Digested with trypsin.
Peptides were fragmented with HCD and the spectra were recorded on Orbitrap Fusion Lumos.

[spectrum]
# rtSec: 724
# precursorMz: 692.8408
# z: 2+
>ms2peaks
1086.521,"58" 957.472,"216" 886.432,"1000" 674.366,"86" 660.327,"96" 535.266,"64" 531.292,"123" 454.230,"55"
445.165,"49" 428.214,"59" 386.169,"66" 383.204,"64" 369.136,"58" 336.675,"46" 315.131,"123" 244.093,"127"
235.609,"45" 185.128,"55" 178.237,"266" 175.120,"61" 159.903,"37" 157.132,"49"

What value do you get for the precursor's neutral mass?
Subtract 1.00728 from the m/z and multiply the result by 2: 1383.667 Da.

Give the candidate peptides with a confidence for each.
1) ALNEAPEEPSTAR | 99%

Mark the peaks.
y_1: 175.120
y_5: 531.292
y_6: 660.327
y_8: 886.432
y_9: 957.472
y_10: 1086.521
b_2: 185.128
b_4: 428.214
a_2: 157.132
int NE: 244.093
int NEA: 315.131

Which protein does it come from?
Uncharacterized protein (I4F81_005153, A0ACC3BXG4, Pyropia yezoensis), residues 396 to 408.